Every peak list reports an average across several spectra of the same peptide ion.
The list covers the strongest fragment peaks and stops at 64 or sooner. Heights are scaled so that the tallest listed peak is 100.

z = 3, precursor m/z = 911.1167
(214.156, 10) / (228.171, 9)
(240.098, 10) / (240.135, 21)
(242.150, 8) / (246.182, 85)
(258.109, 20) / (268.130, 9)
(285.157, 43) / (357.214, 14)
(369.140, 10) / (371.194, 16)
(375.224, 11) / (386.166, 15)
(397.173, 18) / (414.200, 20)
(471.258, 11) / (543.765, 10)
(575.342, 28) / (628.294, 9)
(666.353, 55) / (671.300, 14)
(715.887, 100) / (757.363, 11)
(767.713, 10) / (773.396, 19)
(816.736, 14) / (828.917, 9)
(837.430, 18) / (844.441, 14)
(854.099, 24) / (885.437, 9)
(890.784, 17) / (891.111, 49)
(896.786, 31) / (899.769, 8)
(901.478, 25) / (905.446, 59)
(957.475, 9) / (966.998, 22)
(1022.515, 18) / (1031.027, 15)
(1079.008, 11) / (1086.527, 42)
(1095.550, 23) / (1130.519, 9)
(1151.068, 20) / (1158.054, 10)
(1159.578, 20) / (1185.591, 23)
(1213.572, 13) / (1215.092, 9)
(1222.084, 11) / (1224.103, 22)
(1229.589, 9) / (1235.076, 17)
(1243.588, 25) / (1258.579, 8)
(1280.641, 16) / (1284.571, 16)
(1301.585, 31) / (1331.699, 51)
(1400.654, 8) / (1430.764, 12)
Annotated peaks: 228.171 y2-H2O, 240.098 EQ-H2O internal, 246.182 y2, 258.109 EQ internal, 268.130 b2-NH3, 285.157 b2, 357.214 y3-H2O, 371.194 LEQ internal, 375.224 y3, 386.166 QEQ internal, 397.173 b3-NH3, 414.200 b3, 471.258 KQDV internal, 575.342 y5, 666.353 y12++, 671.300 b5, 715.887 y13++, 773.396 y14++, 828.917 y15-NH3++, 837.430 y15++, 844.441 y8, 854.099 y22+++, 901.478 y16++, 905.446 prec-NH3+++, 966.998 y17++, 1022.515 y18-NH3++, 1031.027 y18++, 1079.008 b18++, 1095.550 y19++, 1151.068 y20-NH3++, 1159.578 y20++, 1215.092 y21-H2O++, 1224.103 y21++, 1235.076 b21-NH3++, 1243.588 b21++, 1280.641 y22++, 1301.585 b10, 1331.699 y12, 1400.654 b11, 1430.764 y13
ID: (+43.01)-QLEQEQMKQDVPSFRPGDTVEVK [99%]
Calculated monoisotopic mass: 2730.3283 Da; Bond coverage: 15 of 22; Source protein: Large ribosomal subunit protein bL19 (rplS, P0A7K6); Location: 7-29; Taxon: Escherichia coli; Residues the ladder does not order: P12-R15, P16-D18, T19-V20, V22-K23

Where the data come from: The biological material was derived from Escherichia coli. Frag. method: HCD.